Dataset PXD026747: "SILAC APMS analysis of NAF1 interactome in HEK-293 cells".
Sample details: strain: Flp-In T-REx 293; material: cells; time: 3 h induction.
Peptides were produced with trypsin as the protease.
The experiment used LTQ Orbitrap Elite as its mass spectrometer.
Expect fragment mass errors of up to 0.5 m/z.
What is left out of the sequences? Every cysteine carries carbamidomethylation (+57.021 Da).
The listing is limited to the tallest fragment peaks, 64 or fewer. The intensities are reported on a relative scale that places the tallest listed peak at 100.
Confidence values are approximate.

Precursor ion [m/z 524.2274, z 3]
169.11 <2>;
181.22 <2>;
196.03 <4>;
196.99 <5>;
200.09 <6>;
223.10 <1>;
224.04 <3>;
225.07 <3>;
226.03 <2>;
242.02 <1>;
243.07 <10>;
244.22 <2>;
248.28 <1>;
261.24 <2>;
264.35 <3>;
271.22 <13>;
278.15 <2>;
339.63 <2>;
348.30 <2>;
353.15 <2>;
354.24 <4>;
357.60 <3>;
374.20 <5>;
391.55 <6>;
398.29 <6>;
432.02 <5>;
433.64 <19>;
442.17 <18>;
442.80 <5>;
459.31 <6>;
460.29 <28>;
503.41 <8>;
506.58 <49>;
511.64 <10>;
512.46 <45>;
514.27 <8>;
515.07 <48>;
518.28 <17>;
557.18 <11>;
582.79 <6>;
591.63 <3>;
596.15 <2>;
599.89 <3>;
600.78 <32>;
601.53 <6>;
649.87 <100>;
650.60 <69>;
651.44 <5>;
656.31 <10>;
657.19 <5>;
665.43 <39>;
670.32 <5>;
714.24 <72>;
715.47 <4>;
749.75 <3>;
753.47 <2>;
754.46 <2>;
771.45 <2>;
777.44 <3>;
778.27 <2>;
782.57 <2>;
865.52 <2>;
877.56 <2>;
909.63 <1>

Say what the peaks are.
398.29 y3+, 442.17 y7++, 506.58 y8++, 557.18 y9++, 600.78 y10++, 665.43 y11++, 656.31 y11-H2O++, 353.15 b3-H2O+, 354.24 b3-NH3+, 670.32 b6-H2O+, 433.64 y7-NH3++ or y7-H2O++

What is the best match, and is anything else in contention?
QIESTETSCHGCR(+6) 0.99